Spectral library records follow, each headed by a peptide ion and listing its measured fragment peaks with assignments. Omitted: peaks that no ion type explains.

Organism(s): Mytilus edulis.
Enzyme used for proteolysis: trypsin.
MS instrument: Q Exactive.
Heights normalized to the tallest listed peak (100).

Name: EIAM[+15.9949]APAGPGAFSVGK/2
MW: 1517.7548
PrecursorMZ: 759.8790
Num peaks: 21
120.080 54 immonium F
129.102 14 y1-H2O+
204.134 14 y2+
215.138 28 a2+
243.132 13 b2+
276.134 22 internal GAF
290.115 14 internal AM[+15.9949]A
296.159 26 b3-H2O+
314.169 15 b3+
390.234 13 y4+
443.195 29 b4-H2O+
451.227 13 internal PAGPGA
461.206 9 b4+
494.263 9 y11++
532.244 10 b5+
537.297 9 y5+
762.411 18 y8+
819.434 39 y9+
890.474 18 y10+
987.522 100 y11+
1058.558 25 y12+
P(correct): 90%